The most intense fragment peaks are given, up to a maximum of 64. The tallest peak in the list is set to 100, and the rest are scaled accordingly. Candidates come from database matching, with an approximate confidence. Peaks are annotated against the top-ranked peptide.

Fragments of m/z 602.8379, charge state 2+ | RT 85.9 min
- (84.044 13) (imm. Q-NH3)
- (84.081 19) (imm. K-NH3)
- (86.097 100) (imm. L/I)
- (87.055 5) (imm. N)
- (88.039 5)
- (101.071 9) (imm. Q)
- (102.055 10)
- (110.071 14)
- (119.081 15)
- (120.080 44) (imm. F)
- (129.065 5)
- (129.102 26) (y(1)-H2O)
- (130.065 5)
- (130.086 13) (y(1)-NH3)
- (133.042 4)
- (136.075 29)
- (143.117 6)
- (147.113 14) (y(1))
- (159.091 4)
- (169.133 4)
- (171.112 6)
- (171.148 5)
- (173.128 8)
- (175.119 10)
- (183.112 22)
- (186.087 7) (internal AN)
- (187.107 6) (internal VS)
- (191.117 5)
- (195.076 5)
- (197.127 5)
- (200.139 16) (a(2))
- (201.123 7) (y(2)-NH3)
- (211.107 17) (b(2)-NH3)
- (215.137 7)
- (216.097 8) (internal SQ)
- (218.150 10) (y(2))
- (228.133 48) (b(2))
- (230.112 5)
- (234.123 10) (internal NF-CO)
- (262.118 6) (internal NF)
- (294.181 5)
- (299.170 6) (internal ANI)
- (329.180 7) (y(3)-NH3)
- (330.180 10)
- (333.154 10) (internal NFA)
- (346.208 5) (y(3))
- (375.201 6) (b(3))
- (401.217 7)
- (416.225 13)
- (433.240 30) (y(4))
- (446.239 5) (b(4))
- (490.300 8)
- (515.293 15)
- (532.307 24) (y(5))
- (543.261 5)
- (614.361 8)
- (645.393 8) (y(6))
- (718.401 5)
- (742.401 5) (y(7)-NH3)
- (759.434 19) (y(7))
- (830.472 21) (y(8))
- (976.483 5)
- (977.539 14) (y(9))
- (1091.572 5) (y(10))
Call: LNFANIVSQAK [confident]
Modified residues: none
Bonds covered: 10 of 10
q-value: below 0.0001
From protein: Uncharacterized protein (MEDL_55867, A0A8S3UIQ6)
Location: 285-295
Observed mass: 1203.661 Da
Residues the ladder does not order: none

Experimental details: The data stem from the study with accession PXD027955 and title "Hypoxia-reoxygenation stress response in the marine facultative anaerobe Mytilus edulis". The sample was obtained from Mytilus edulis. Conditions of this sample: material: digestive gland mitochondria; extract: phosphoprotein enrichment; treatment: normoxic control. Digestion of the proteins employed trypsin. The data come from Q Exactive.